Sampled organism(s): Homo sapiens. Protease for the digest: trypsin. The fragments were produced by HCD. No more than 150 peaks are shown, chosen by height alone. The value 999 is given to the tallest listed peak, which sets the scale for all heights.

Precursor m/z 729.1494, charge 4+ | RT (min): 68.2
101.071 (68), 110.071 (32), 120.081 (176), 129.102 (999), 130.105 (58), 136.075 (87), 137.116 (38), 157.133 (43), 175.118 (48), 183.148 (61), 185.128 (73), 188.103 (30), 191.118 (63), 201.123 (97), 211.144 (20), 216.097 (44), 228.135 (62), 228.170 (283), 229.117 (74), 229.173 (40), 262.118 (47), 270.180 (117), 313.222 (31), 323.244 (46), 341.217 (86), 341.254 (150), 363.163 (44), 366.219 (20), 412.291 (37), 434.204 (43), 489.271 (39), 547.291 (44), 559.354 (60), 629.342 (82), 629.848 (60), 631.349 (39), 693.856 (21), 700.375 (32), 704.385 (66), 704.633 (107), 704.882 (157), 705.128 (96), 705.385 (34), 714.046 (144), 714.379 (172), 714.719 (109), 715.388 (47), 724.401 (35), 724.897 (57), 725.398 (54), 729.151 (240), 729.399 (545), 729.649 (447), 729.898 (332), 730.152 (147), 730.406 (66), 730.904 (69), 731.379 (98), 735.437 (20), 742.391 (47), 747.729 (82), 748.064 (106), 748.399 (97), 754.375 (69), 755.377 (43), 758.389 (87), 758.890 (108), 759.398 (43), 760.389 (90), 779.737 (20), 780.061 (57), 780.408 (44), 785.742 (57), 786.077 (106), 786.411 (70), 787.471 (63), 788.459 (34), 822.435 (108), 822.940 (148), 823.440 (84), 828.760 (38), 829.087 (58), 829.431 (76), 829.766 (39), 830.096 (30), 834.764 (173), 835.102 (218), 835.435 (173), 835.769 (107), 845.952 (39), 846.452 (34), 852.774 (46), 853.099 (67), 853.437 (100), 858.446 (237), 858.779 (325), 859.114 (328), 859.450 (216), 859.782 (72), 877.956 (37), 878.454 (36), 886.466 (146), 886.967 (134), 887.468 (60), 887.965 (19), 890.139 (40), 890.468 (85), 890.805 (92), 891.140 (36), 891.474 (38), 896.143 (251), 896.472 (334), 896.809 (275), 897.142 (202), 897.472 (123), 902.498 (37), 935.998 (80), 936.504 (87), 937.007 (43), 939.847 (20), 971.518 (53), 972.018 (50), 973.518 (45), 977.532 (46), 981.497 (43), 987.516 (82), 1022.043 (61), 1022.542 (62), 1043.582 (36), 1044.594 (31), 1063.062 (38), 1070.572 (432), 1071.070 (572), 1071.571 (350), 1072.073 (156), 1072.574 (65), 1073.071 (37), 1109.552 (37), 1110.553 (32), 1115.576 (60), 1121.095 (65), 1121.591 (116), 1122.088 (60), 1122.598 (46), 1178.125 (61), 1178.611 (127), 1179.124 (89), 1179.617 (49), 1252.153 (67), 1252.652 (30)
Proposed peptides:
1. VKIAFNTPTAVQKEEARQDVEALLSR [99%]
Elemental formula: C127H213N37O41; Theoretical neutral mass: 2912.5720 Da; Mass error: -1.2 ppm; Explained intensity: 71%; Taxon: Homo sapiens; Measured neutral mass: 2912.568 Da
Peaks accounted for: 101.071 = imm Q, 120.081 = imm F, 157.133 = int IA-CO, 175.118 = y1, 185.128 = int IA, 188.103 = int NT-CO, 201.123 = int LS, 211.144 = b2-NH3, 216.097 = int NT, 228.135 = int VQ, 228.170 = b2, 229.117 = int VE, 229.173 = b2 13C, 262.118 = int FN, 313.222 = int KIA, 323.244 = b3-H2O, 341.254 = b3, 363.163 = int FNT, 412.291 = b4, 434.204 = int AFNT, 559.354 = b5, 629.342 = y11++, 629.848 = y11++ 13C, 693.856 = y12++, 704.385 = y25++++, 704.633 = y25++++ 13C, 704.882 = y25++++ 13C2, 705.128 = y25++++ 13C3, 714.046 = y19+++, 714.379 = y19+++ 13C, 714.719 = y19+++ 13C2, 724.897 = parent-NH3++++, 729.151 = parent++++, 729.399 = parent++++ 13C, 729.649 = parent++++ 13C2, 729.898 = parent++++ 13C3, 747.729 = y20+++, 748.064 = y20+++ 13C, 748.399 = y20+++ 13C2, 758.389 = y13++, 758.890 = y13++ 13C, 759.398 = y13++ 13C2, 785.742 = b21+++, 786.077 = b21+++ 13C, 786.411 = b21+++ 13C2, 787.471 = y7, 822.435 = y14++, 822.940 = y14++ 13C, 823.440 = y14++ 13C2, 834.764 = y22+++, 835.102 = y22+++ 13C, 835.435 = y22+++ 13C2, 835.769 = y22+++ 13C3, 858.446 = y23+++, 858.779 = y23+++ 13C, 859.114 = y23+++ 13C2, 859.450 = y23+++ 13C3, 877.956 = y15-NH3++, 878.454 = y15-NH3++ 13C, 886.466 = y15++, 886.967 = y15++ 13C, 887.468 = y15++ 13C2, 887.965 = y15++ 13C3, 896.143 = y24+++, 896.472 = y24+++ 13C, 896.809 = y24+++ 13C2, 897.142 = y24+++ 13C3, 902.498 = y8, 935.998 = y16++, 936.504 = y16++ 13C, 937.007 = y16++ 13C2, 971.518 = y17++, 972.018 = y17++ 13C, 1022.043 = y18++, 1022.542 = y18++ 13C, 1043.582 = b10, 1044.594 = b10 13C, 1070.572 = y19++, 1071.070 = y19++ 13C, 1071.571 = y19++ 13C2, 1072.073 = y19++ 13C3, 1121.095 = y20++, 1121.591 = y20++ 13C, 1122.088 = y20++ 13C2, 1122.598 = y20++ 13C3, 1178.125 = b21++